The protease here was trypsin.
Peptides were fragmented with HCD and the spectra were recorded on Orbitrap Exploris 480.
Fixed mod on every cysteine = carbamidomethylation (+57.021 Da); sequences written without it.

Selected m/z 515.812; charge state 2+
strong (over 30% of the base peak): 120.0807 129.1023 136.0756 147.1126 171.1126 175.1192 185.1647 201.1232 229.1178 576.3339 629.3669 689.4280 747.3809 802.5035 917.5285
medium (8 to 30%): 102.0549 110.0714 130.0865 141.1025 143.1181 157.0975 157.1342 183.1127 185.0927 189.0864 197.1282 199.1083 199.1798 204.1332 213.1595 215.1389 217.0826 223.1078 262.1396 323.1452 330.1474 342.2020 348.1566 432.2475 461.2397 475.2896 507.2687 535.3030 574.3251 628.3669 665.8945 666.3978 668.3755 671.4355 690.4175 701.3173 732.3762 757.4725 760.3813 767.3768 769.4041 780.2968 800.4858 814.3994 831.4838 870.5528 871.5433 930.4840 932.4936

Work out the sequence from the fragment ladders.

The precursor ion at m/z 515.812 carries charge 2+, so its neutral mass is 1029.609 Da.

For the y series, read from the C-terminus and start from water plus a proton (19.018):
y1 147.1126: +128.0948 = K
y2 204.1332: +57.0206 = G
y? 475.2896: +271.1564 = residues not identified by this step
y? 576.3339: +101.0443 = T
y? 802.5035: +226.1696 = a mass that would fit L/I + L/I
y? 917.5285: +115.0250 = D
Remainder from the last y ion to MH+: 113.09 = L/I

We read the b series from the N-terminus, starting from a proton (1.007):
b2 229.1178: +228.1105 = a gap that could be D + L/I, or E + V, or M + P
b3 342.2020: +113.0842 = L/I

b 342.2020 plus y 576.3339 differs from the neutral mass plus two protons by 113.09 = L/I

These singly charged ions give only part of the sequence: LDLLT[271.1564 Da]GK. I and L are not distinguished.

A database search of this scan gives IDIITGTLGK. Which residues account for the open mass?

The gap of 271.1564 is GTL, calculated 271.153.
Its calculated mass is 1029.607 Da, and the precursor gives 1029.609.

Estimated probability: 0.99
Marked peaks: {"y1-H2O": 129.1023, "y1-NH3": 130.0865, "y1": 147.1126, "a2": 201.1232, "y2": 204.1332, "b2": 229.1178, "b3": 342.2020, "y5": 475.2896, "y6": 576.3339, "y8": 802.5035, "y9": 917.5285}